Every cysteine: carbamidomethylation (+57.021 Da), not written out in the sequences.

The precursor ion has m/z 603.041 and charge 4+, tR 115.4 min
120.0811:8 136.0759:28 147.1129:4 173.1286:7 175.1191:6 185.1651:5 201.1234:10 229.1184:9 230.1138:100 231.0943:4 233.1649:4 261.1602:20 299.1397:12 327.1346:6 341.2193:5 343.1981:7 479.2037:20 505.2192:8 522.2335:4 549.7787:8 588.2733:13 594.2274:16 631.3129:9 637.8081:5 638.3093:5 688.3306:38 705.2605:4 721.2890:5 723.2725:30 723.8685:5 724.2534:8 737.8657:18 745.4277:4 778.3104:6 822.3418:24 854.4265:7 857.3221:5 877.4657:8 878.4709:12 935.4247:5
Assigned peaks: y(1) 175.1191, y(4) 479.2037, y(5) 594.2274, y(6) 723.2725, y(7) 822.3418, y(8) 935.4247, b(2) 201.1234, b(8) 854.4265, b(10)++ 549.7787, b(11)++ 631.3129, b(12)++ 688.3306, b(13)++ 737.8657, y(6)-H2O 705.2605, a(2) 173.1286, internal VE 229.1184, internal PFYN 522.2335, imm. F 120.0811, imm. Y 136.0759
Possible peptides:
#1 SLPHGPHQPFYNVLVEDGSCR (confidence 99%)
Theoretical neutral mass: 2408.1332 Da
Intensity explained: 50%
Bonds covered: 11 of 20
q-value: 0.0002
Species: Gallus gallus
Neutral mass: 2408.135 Da
Specificity: one end was not made by the enzyme
Order not shown by the fragments: S1-L2, P3-Q8, P9-F10, G18-C20

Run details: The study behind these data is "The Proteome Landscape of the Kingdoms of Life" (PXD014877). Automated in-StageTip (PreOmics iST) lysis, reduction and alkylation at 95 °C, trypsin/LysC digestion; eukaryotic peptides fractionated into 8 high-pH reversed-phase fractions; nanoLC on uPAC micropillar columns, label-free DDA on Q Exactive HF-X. The sample: organism: Gallus gallus; fraction: high-pH fraction 7. The digest was prepared with trypsin. Peptides were fragmented with HCD.